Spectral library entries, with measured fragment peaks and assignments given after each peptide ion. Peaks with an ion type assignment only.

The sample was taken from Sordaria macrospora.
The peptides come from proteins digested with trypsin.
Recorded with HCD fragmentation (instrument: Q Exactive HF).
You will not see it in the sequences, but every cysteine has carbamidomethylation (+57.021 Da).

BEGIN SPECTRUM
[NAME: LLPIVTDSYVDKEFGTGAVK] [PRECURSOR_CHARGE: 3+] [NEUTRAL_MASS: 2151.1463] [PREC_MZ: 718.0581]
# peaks
199.181 : 999 = a2
227.176 : 278 = b2
246.183 : 320 = y2
286.102 : 82 = TDS-H2O internal
304.116 : 51 = TDS internal
310.213 : 475 = PIV internal
314.208 : 47 = IVT internal
316.148 : 62 = VTD internal
374.239 : 195 = y4
411.260 : 71 = PIVT internal
465.198 : 50 = DSYV internal
467.177 : 81 = TDSY internal
475.286 : 81 = y5
526.284 : 209 = PIVTD internal
532.309 : 486 = y6
613.318 : 91 = PIVTDS internal
679.381 : 468 = y7
700.854 : 66 = y13++
758.364 : 191 = y14++
790.410 : 87 = y8-H2O
808.423 : 436 = y8
808.895 : 211 = y15++
858.427 : 487 = y16++
914.974 : 88 = y17++
936.513 : 402 = y9
963.493 : 86 = y18++
1051.546 : 629 = y10
1150.610 : 417 = y11
1313.660 : 173 = y12
1400.686 : 207 = y13
1515.705 : 87 = y14
1616.774 : 187 = y15
END SPECTRUM
Assignment confidence: 99%

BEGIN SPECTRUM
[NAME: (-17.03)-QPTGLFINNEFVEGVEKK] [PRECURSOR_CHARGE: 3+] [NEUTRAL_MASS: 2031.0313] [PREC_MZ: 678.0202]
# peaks
147.113 : 113 = y1
159.077 : 340 = TG internal
181.098 : 216 = a2
191.082 : 180 = b2-H2O
209.092 : 568 = b2
228.135 : 125 = IN internal
229.093 : 147 = NN internal
229.117 : 46 = VE internal
233.165 : 683 = LF-CO internal
240.134 : 168 = EK-H2O internal
258.143 : 38 = EK internal
261.159 : 197 = LF internal
272.160 : 123 = y5-NH3++
275.209 : 225 = y2
282.148 : 39 = a3
286.141 : 71 = VEG internal
292.130 : 580 = b3-H2O
310.142 : 231 = b3
318.182 : 37 = GLF internal
339.166 : 62 = a4
349.151 : 582 = b4-H2O
358.136 : 129 = NNE internal
367.162 : 999 = b4
375.203 : 35 = FIN internal
386.239 : 55 = y3-H2O
391.160 : 44 = NEF internal
404.250 : 131 = y3
452.252 : 319 = a5
480.245 : 196 = b5
505.204 : 37 = NNEF internal
560.340 : 305 = y5
671.374 : 70 = y6-H2O
689.387 : 330 = y6
788.450 : 314 = y7
935.524 : 453 = y8
1064.565 : 154 = y9
1178.594 : 207 = y10
1275.620 : 133 = y11-NH3
1292.653 : 426 = y11
1405.739 : 43 = y12
END SPECTRUM
Assignment confidence: 99%

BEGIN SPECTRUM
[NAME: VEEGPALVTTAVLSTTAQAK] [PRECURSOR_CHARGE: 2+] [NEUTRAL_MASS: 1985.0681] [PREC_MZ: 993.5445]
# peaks
155.082 : 100 = GP internal
169.097 : 182 = PA internal
201.124 : 171 = a2
229.118 : 163 = b2
282.181 : 172 = PAL internal
346.209 : 116 = y3
415.190 : 80 = b4
518.293 : 132 = y5
583.274 : 117 = b6
619.345 : 105 = y6
706.373 : 356 = y7
819.455 : 339 = y8
918.520 : 181 = y9
989.553 : 187 = y10
1090.606 : 382 = y11
1191.654 : 999 = y12
1290.729 : 868 = y13
1403.806 : 157 = y14
1571.917 : 106 = y16
END SPECTRUM
Assignment confidence: 99%